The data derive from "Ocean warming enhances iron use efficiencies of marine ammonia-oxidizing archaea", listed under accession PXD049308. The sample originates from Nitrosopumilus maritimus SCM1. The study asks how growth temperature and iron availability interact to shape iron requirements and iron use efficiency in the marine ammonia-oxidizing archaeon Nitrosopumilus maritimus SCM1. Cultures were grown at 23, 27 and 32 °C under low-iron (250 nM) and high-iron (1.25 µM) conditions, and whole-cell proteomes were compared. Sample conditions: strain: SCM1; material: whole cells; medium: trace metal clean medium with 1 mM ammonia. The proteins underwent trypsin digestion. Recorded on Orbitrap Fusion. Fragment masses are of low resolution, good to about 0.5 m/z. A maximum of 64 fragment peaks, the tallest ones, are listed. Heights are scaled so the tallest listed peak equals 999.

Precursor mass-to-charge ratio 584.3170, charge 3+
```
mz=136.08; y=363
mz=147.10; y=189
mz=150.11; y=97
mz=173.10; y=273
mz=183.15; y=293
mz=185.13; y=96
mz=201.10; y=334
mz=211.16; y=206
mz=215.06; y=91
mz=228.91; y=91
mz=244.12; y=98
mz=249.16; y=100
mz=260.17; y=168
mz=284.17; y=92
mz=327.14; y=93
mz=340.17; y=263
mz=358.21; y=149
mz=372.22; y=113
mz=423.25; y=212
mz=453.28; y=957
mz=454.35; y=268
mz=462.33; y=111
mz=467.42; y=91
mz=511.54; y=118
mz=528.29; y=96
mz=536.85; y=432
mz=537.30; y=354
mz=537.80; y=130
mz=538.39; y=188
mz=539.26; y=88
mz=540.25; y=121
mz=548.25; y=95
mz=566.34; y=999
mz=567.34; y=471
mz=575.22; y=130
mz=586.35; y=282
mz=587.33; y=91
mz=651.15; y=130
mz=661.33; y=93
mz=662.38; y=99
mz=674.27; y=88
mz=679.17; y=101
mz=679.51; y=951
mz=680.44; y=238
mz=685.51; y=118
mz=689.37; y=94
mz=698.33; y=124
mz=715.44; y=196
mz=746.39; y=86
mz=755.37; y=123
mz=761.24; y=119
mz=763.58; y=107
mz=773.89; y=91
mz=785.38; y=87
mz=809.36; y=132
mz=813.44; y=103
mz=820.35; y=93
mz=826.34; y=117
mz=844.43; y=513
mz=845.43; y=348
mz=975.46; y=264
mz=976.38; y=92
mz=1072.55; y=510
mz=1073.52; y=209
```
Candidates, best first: {"IPIEIIPMEEYYLK": "99%"}
Calculated mass: 1749.9263 Da
Mass error: +1.6 ppm
Bonds covered: 11 of 13
Protein match: Valine--tRNA ligase (Nmar_1477, A9A4R9)
Protein's organism: Nitrosopumilus maritimus
Neutral mass: 1749.929 Da
Stretches of unproven order: I1-P2, I3-E4
Explained peaks: 136.08 imm Y; 147.10 y1+; 183.15 a2+; 211.16 b2+; 260.17 y2+; 358.21 y5++; 423.25 y3+; 453.28 b4+; 536.85 y8++; 566.34 b5+; 567.34 b5+ M+1; 586.35 y4+; 587.33 y4+ M+1; 679.51 b6+; 680.44 b6+ M+1; 698.33 y5-NH3+; 715.44 y5+; 746.39 b12++; 844.43 y6+; 845.43 y6+ M+1; 975.46 y7+; 976.38 y7+ M+1; 1072.55 y8+; 1073.52 y8+ M+1